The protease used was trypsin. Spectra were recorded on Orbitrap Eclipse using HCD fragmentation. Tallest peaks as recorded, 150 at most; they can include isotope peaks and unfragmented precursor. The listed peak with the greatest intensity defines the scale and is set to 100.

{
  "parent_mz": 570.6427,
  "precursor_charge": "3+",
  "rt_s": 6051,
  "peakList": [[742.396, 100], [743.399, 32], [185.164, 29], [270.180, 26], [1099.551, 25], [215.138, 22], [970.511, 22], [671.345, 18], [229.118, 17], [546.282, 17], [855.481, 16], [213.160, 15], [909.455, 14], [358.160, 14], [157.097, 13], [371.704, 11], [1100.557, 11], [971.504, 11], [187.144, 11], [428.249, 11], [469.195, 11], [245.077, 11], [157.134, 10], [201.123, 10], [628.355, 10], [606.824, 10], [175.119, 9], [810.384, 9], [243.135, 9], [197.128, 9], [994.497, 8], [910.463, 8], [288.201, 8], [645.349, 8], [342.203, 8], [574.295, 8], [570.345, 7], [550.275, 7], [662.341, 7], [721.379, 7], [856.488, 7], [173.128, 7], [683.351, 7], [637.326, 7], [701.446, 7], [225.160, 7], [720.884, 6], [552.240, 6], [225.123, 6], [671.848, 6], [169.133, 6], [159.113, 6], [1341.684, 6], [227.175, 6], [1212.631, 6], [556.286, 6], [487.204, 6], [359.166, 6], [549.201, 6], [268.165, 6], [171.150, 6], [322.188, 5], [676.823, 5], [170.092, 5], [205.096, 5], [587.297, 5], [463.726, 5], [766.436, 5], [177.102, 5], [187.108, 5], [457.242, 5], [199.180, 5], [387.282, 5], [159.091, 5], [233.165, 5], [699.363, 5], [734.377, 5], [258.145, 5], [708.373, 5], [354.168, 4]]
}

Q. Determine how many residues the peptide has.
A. 15 residues long.

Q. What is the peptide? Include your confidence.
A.
1. GVLVEIEDLPVSHFR 0.99

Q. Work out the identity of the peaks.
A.
mz,ion
157.097,b2
159.113,VS-CO internal
169.133,PV-CO internal
175.119,y1
185.164,VL-CO internal
187.108,VS internal
197.128,PV internal
201.123,VE-CO internal
213.160,VL internal
215.138,EI-CO internal
225.123,EI-H2O internal
229.118,VE internal
243.135,EI internal
245.077,ED internal
270.180,b3
322.188,y2
342.203,LVE internal
358.160,IED internal
359.166,IED internal isotope
371.704,y6++
428.249,y7++
487.204,EIED internal
546.282,y4
550.275,y9++
606.824,y10++
645.349,y5
662.341,y11-H2O++
671.345,y11++
671.848,y11++ isotope
720.884,y12++
742.396,y6
743.399,y6 isotope
855.481,y7
856.488,y7 isotope
970.511,y8
1099.551,y9
1100.557,y9 isotope
1212.631,y10
1341.684,y11